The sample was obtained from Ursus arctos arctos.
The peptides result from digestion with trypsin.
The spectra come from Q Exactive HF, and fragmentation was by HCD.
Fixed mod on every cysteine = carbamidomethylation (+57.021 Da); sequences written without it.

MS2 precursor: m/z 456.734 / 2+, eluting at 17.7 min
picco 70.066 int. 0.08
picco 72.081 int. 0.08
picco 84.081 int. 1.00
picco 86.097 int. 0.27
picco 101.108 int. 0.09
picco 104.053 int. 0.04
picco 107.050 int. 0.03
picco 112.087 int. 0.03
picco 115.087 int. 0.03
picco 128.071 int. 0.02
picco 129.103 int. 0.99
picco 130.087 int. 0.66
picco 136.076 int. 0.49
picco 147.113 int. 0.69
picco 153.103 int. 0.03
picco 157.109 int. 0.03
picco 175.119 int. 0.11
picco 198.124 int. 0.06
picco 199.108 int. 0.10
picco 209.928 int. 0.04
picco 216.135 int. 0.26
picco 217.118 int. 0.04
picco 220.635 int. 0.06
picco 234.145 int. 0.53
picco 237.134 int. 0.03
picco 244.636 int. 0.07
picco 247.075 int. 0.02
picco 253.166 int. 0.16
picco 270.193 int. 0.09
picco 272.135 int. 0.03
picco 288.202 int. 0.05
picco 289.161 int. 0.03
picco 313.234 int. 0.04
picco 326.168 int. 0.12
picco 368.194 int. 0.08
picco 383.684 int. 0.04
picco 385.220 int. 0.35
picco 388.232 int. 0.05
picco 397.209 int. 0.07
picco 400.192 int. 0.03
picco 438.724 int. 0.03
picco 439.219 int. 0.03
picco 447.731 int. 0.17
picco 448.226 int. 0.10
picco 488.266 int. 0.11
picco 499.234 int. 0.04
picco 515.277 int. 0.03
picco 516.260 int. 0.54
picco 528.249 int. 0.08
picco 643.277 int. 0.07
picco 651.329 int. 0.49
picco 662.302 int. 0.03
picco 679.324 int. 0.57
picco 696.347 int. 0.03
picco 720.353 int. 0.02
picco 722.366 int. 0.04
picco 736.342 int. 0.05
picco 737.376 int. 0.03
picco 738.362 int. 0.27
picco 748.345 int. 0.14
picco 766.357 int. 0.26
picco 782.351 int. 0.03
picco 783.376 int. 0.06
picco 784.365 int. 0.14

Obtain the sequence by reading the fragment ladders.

Precursor (2+) at m/z 456.734: neutral mass 911.453 Da.

Reading from the C-terminal end, the y series starts at water plus a proton (19.018):
y1 147.113: +128.095 = K
y2 234.145: +87.032 = S
y3 397.209: +163.064 = Y
y4 528.249: +131.040 = M
y5 643.277: +115.028 = D
Gap between the last y ion and the whole peptide (MH+): 269.18 = a gap consistent with L/I + R

b series, N-terminal end first, starting from the mass of a proton (1.007):
b2 270.193: +269.186 = a gap consistent with L/I + R
b3 385.220: +115.027 = D
b4 516.260: +131.040 = M
b5 679.324: +163.064 = Y
b6 766.357: +87.033 = S
From the last b ion up to MH+ less water: 128.09 = K

That gives <269.186>DMYSK; these steps do not settle the rest.

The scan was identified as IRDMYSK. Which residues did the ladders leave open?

269.186: IR, 269.185 by calculation
The peptide's calculated mass is 911.453 Da.

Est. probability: 99%
Peak identities: 84.08 [immonium K-17] | 86.10 [immonium L/I] | 101.11 [immonium K] | 104.05 [immonium M] | 112.09 [immonium R-17] | 129.10 [y1-18] | 130.09 [y1-17] | 136.08 [immonium Y] | 147.11 [y1] | 216.14 [y2-18] | 217.12 [y2-17] | 234.15 [y2] | 247.08 [internal DM] | 253.17 [b2-17] | 270.19 [b2] | 272.14 [internal RD] | 368.19 [b3-17] | 383.68 [b6^2] | 385.22 [b3] | 397.21 [y3] | 400.19 [y6^2] | 447.73 [p-18^2] | 448.23 [p-17^2] | 488.27 [a4] | 499.23 [b4-17] | 516.26 [b4] | 528.25 [y4] | 643.28 [y5] | 651.33 [a5] | 662.30 [b5-17] | 679.32 [b5] | 738.36 [a6] | 748.35 [b6-18] | 766.36 [b6] | 782.35 [y6-17]